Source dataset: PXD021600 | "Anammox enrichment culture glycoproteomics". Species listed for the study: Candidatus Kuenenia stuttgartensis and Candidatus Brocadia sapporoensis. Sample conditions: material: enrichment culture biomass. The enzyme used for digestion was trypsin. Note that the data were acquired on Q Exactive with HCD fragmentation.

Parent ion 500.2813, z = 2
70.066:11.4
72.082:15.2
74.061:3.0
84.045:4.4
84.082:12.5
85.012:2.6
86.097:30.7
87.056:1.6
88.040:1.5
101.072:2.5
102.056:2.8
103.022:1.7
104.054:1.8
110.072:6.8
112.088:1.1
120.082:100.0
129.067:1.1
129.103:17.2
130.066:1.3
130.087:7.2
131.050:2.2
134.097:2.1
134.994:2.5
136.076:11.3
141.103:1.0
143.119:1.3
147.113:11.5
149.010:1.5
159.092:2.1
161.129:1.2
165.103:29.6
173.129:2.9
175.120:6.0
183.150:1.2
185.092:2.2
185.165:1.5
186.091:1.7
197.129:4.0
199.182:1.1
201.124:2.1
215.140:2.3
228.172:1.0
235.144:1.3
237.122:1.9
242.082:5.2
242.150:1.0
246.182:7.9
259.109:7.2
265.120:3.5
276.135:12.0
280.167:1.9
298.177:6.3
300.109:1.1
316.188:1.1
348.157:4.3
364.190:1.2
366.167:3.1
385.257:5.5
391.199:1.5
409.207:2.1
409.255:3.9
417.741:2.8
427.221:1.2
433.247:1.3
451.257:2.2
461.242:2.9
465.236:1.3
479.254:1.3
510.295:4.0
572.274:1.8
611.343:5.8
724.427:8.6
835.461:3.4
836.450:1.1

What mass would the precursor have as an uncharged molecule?
With 1.00728 as the proton mass, (m/z − 1.00728) × 2 = 998.548 Da.

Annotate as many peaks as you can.
- 147.11: y1 +K
- 246.18: y2 +V
- 510.30: y4 +TY
- 611.34: y5 +T
- 724.43: y6 +L
- 276.14: b2 +FQ
- 129.10: y1-H2O
- 130.09: y1-NH3
- 228.17: y2-H2O
- 835.46: y7-NH3
- 417.74: y7-H2O++
- 259.11: b2-NH3
- 197.13: internal LT-H2O
- 215.14: internal LT
- 237.12: internal TY-CO
- 242.15: internal QL
- 265.12: internal TY
- 298.18: internal LTT-H2O
- 316.19: internal LTT
- 348.16: internal TTY-H2O
- 364.19: internal TYV
- 366.17: internal TTY
- 465.24: internal TTYV
- 479.25: internal LTTY
- 72.08: Imm-V
- 74.06: Imm-T
- 84.05: Imm-Q-NH3
- 84.08: Imm-K-NH3
- 86.10: Imm-L/I
- 101.07: Imm-Q
- 120.08: Imm-F
- 136.08: Imm-Y

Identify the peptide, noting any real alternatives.
FQLTTYVK
Confidence in the match: 0.99

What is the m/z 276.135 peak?
m/z 276.135: b2, the first 2 residues (FQ), charge 1+.

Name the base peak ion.
For m/z 120.082, the assignment is Imm-F: the immonium ion of phenylalanine.